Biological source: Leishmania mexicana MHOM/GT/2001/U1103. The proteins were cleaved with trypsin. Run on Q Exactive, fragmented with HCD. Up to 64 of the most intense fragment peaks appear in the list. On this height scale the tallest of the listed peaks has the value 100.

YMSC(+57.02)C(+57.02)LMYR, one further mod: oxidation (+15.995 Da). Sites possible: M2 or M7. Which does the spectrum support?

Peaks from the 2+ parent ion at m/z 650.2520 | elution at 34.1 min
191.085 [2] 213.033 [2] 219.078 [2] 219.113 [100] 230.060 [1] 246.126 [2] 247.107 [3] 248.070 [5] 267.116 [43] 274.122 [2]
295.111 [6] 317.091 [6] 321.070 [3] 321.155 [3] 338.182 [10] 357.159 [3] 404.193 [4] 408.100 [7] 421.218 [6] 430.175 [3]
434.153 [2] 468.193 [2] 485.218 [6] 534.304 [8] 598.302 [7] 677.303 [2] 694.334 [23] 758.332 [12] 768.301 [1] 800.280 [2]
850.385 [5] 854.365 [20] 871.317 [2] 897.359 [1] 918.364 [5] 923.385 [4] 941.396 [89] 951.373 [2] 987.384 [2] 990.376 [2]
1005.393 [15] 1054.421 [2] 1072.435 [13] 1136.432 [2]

Placement on M7 fits y4 at 598.302, y5 at 758.332 and y7 at 1005.393; placement on M2 does not. The position is M7, as in YMSC(+57.02)C(+57.02)LM(+15.99)YR.

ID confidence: 0.99
Labelled peaks:
267.116 → a2
295.111 → b2
321.155 → y2-17
338.182 → y2
408.100 → int. SC(+57.02)C(+57.02)
421.218 → y3-64
434.153 → int. C(+57.02)C(+57.02)L
468.193 → y3-17
485.218 → y3
534.304 → y4-64
598.302 → y4
694.334 → y5-64
758.332 → y5
854.365 → y6-64
918.364 → y6
941.396 → y7-64
987.384 → y7-18
1005.393 → y7
1072.435 → y8-64
1136.432 → y8